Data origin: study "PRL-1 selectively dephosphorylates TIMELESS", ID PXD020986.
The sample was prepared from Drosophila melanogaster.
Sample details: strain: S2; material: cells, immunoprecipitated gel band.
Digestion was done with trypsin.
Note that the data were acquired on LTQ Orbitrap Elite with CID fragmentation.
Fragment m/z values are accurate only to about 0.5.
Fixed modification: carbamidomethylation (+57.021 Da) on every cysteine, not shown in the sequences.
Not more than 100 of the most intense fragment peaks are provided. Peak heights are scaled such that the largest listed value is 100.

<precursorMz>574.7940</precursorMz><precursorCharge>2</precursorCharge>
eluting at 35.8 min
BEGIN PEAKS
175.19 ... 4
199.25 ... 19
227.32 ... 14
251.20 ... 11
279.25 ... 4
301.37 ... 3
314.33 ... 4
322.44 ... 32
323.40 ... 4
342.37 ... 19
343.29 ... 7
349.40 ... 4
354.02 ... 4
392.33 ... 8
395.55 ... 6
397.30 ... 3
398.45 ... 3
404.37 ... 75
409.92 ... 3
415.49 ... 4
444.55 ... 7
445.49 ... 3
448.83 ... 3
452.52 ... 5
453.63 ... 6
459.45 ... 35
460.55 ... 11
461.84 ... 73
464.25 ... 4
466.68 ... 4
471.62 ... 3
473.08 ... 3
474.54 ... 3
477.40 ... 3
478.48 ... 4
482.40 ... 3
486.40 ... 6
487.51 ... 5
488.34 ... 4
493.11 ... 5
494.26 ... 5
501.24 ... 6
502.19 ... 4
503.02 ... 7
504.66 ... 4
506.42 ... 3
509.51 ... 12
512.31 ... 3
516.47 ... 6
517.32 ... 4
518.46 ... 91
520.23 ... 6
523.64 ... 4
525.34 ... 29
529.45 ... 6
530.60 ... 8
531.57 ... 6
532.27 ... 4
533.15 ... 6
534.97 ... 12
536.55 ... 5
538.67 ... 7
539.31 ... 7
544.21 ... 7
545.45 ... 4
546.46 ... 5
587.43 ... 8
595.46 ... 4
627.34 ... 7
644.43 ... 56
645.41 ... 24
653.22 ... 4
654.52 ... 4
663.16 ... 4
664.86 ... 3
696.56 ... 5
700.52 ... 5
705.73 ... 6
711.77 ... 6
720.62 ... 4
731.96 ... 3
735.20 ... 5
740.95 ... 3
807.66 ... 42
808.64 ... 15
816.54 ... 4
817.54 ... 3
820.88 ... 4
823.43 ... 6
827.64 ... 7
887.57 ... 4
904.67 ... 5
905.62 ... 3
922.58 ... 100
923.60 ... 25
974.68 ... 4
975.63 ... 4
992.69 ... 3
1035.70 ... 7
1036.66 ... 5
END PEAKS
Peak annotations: [(175.19, "y1 +R"), (322.44, "y2 +F"), (459.45, "y3 +H"), (587.43, "y4 +Q"), (644.43, "y5 +G"), (807.66, "y6 +Y"), (404.37, "y6 2+"), (922.58, "y7 +D"), (461.84, "y7 2+"), (1035.70, "y8 +L"), (518.46, "y8 2+"), (227.32, "b2 +IL"), (342.37, "b3 +D"), (827.64, "b7"), (974.68, "b8 +F"), (509.51, "y8-H2O 2+"), (199.25, "a2"), (314.33, "a3"), (460.55, "y3 isotope"), (645.41, "y5 isotope"), (808.64, "y6 isotope"), (923.60, "y7 isotope"), (1036.66, "y8 isotope")]
Candidate: ILDYGQHFR
Estimated probability: 0.99
Mods: none
Elemental formula: C53H77N15O14
Intensity explained: 63%
Bonds covered: 8 of 8
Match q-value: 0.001
From protein: Secretory 16, isoform I (Sec16, X2JEM2)
Location: 1585-1593
Precursor neutral mass: 1147.573 Da
Order not fixed by the main ion series: none